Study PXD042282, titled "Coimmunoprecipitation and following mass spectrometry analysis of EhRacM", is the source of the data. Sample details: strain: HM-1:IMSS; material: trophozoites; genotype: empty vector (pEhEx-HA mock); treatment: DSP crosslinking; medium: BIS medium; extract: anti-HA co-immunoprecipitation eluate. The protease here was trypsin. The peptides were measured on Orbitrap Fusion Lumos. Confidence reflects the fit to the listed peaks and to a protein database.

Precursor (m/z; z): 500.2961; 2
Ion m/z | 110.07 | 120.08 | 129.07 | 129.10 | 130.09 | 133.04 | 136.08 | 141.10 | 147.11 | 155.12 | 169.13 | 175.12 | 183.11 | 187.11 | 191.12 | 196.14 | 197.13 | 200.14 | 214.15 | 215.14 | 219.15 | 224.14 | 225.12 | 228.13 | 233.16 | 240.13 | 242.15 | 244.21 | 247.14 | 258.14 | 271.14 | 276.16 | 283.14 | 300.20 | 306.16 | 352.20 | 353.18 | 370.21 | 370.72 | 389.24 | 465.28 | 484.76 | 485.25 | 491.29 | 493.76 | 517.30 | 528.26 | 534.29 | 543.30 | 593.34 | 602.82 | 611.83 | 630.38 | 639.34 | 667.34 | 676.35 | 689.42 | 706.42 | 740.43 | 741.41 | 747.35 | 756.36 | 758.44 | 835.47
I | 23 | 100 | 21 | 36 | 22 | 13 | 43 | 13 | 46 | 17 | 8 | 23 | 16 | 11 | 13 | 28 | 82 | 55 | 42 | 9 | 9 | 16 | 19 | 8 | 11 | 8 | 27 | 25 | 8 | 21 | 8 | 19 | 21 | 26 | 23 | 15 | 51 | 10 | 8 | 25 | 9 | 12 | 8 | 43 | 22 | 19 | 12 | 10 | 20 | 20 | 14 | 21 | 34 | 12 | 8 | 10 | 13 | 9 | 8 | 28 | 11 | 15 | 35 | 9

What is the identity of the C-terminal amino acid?
It is lysine (K).

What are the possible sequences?
QIQLQLEK
Match probability: 99%
Alternatives: none

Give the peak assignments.
| m/z | ion |
|---|---|
| 147.11 | y1 |
| 276.16 | y2 |
| 389.24 | y3 |
| 517.30 | y4 |
| 630.38 | y5 |
| 758.44 | y6 |
| 242.15 | b2 |
| 370.21 | b3 |
| 129.10 | y1-H2O |
| 130.09 | y1-NH3 |
| 258.14 | y2-H2O |
| 740.43 | y6-H2O |
| 741.41 | y6-NH3 |
| 370.72 | y6-H2O^2 |
| 224.14 | b2-H2O |
| 225.12 | b2-NH3 |
| 352.20 | b3-H2O |
| 353.18 | b3-NH3 |
| 465.28 | b4-H2O |
| 593.34 | b5-H2O |
| 706.42 | b6-H2O |
| 835.47 | b7-H2O |
| 214.15 | a2 |
| 491.29 | precursor-H2O^2 |

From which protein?
Uncharacterized protein (EHI_025370, C4M324), residues 420 to 427.

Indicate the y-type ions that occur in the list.
y1, y2, y3, y4, y5 and y6.